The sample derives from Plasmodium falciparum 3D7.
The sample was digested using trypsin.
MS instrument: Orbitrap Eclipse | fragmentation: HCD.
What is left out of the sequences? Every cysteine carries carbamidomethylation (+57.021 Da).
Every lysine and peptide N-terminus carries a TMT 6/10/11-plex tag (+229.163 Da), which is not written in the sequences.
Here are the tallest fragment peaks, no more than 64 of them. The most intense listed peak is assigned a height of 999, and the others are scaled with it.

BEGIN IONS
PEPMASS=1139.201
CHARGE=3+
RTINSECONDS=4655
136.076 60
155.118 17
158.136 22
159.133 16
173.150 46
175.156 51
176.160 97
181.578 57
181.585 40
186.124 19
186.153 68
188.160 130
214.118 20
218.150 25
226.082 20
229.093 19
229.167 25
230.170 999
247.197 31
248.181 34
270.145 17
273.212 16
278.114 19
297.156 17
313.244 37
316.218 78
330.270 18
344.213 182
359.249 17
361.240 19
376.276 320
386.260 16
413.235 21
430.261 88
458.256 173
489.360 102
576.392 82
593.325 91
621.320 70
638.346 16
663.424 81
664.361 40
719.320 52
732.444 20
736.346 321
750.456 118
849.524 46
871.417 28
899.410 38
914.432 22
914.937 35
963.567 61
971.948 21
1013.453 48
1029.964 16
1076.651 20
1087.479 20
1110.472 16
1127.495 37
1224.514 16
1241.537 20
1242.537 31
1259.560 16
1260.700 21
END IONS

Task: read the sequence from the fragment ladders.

Converting the precursor at m/z 1139.201 (3+) to neutral mass gives 3414.581 Da.

y ladder as read from the C-terminus, with water plus a proton (19.018) as the base:
y1 376.276: +357.258 = K(+229.16)
y2 489.360: +113.084 = L/I
y3 576.392: +87.032 = S
y4 663.424: +87.032 = S
y5 750.456: +87.032 = S
y6 849.524: +99.068 = V
y7 963.567: +114.043 = N
y8 1076.651: +113.084 = L/I
MH+ minus the last y ion: 2338.94 = a gap, left open

With a proton (1.007) as the starting point, the b ladder from the N-terminus reads:
b1 344.213: +343.206 = N with the terminal +229.16
b2 458.256: +114.043 = N
b3 621.320: +163.064 = Y
b4 736.346: +115.026 = D
b5 899.410: +163.064 = Y
b6 1013.453: +114.043 = N
b7 1127.495: +114.042 = N
b8 1241.537: +114.042 = N

b 1241.537 plus y 1076.651 differs from the neutral mass plus two protons by 1098.41 = a gap, left open

These singly charged ions give only part of the sequence: NNYDYNNN<gap 1098.41>LNVSSSLK. Mass does not tell L from I, so L stands for either.

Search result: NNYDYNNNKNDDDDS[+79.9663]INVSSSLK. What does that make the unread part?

1098.41: K[+229.1629]NDDDDS[+79.9663], 1098.407 by calculation
Total: 3414.582 Da calculated, 3414.581 Da from the precursor.

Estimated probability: 99%
Labelled peaks: [(136.076, "imm. Y"), (186.124, "int. NV-CO"), (214.118, "int. NV"), (229.093, "int. NN"), (230.170, "intact tag"), (278.114, "int. NY"), (316.218, "a(1)"), (344.213, "b(1)"), (359.249, "y(1)-NH3"), (376.276, "y(1)"), (430.261, "a(2)"), (458.256, "b(2)"), (489.360, "y(2)"), (576.392, "y(3)"), (593.325, "a(3)"), (621.320, "b(3)"), (663.424, "y(4)"), (719.320, "b(4)-NH3"), (732.444, "y(5)-H2O"), (736.346, "b(4)"), (750.456, "y(5)"), (849.524, "y(6)"), (871.417, "a(5)"), (899.410, "b(5)"), (914.432, "b(11)^2"), (914.937, "b(11)^2 iso1"), (963.567, "y(7)"), (971.948, "b(12)^2"), (1013.453, "b(6)"), (1076.651, "y(8)"), (1110.472, "b(7)-NH3"), (1127.495, "b(7)"), (1224.514, "b(8)-NH3"), (1241.537, "b(8)"), (1260.700, "y(10)-H3PO4")]